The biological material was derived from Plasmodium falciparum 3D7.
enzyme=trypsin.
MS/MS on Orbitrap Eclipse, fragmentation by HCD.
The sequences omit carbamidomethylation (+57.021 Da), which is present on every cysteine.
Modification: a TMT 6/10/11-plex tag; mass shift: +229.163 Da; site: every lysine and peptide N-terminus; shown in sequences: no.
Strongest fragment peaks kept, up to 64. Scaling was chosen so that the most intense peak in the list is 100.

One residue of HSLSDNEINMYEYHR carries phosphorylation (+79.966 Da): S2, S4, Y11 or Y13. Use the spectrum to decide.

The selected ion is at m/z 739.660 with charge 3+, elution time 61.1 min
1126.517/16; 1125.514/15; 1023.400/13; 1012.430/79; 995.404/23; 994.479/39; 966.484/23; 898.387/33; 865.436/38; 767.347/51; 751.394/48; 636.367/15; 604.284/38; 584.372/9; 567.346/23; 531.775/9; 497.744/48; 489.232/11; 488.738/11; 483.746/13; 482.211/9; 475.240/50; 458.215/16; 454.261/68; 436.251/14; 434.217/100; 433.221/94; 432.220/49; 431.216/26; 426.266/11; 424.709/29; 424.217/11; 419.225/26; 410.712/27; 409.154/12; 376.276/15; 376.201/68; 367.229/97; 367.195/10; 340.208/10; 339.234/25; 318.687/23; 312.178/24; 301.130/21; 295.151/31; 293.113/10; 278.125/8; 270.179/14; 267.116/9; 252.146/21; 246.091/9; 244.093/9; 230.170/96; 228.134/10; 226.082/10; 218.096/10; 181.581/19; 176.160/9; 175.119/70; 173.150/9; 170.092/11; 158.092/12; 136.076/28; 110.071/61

The modified site is S4, giving HSLS[Phospho]DNEINMYEYHR. With the modification on S4 there is a fit to b2 at 454.261 and b3 at 567.346; with it on S2 there is not. Take y5 at 767.347, y6 at 898.387 and y7 at 1012.430: this evidence fits S4 and not Y11. Ion(s) y3 at 475.240, y5 at 767.347 and y7 at 1012.430: match for S4, no match for Y13.

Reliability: 0.99
Peak labels: b1 367.229, whole tag 230.170, b6-H3PO4 2+ 433.221, y7 1012.430, y1 175.119, b2 454.261, b5-H3PO4 2+ 376.201, imm H 110.071, y5 767.347, y3 475.240, b5-H3PO4 751.394, b7-H3PO4 2+ 497.744, b7-H3PO4 994.479, y4 604.284, b6-H3PO4 865.436, y6 898.387, y2-NH3 295.151, imm Y 136.076, a1 339.234, y2 312.178, b3 567.346, b4-H3PO4 2+ 318.687, y7-NH3 995.404, internal-YH 301.130, y8 isotope 1126.517, y3-NH3 458.215, y8 1125.514, b4-H3PO4 636.367, b2-H2O 436.251, internal-NMY 409.154, y1-NH3 158.092, a2 426.266, internal-YE 293.113, internal-IN 228.134, internal-NE-H2O 226.082, internal-NM-CO 218.096, internal-NM 246.091, b6 2+ 482.211, internal-NE 244.093